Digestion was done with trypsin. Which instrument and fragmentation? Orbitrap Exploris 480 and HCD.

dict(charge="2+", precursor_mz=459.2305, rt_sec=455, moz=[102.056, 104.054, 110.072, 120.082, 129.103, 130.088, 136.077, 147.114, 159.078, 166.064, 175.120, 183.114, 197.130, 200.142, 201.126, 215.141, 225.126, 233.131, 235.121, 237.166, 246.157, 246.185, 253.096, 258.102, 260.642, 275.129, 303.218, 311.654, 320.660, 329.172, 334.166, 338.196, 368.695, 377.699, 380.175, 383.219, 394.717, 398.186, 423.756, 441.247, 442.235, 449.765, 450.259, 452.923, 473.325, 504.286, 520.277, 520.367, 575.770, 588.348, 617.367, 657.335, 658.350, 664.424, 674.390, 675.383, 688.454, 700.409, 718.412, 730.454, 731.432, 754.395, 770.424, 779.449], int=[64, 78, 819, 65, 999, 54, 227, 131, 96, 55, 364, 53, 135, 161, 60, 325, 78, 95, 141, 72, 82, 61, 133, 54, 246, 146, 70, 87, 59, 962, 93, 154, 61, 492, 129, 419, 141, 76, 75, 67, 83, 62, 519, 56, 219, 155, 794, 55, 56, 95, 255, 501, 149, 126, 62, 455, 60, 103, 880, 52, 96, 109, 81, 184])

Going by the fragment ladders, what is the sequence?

The neutral mass of the precursor (m/z 459.2305, 2+) is 916.446 Da.

With water plus a proton (19.018) as the starting point, the y ladder from the C-terminus reads:
y1 175.120: +156.102 = R
y2 246.157: +71.037 = A
y3 383.219: +137.062 = H
y4 520.277: +137.058 = H
y5 657.335: +137.058 = H
y6 754.395: +97.060 = P
Subtracting the last y ion from MH+: 163.06 = Y

The matching peptide is YPHHHAR; 916.442 Da is its calculated mass.

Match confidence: 99%
Peak labels:
m/z 175.12: y1
m/z 246.16: y2
m/z 383.22: y3
m/z 520.28: y4
m/z 260.64: y4(2+)
m/z 657.34: y5
m/z 329.17: y5(2+)
m/z 754.40: y6
m/z 377.70: y6(2+)
m/z 398.19: b3
m/z 320.66: y5-17(2+)
m/z 380.18: b3-18
m/z 233.13: a2
m/z 235.12: internal PH
m/z 275.13: internal HH
m/z 110.07: immonium H
m/z 136.08: immonium Y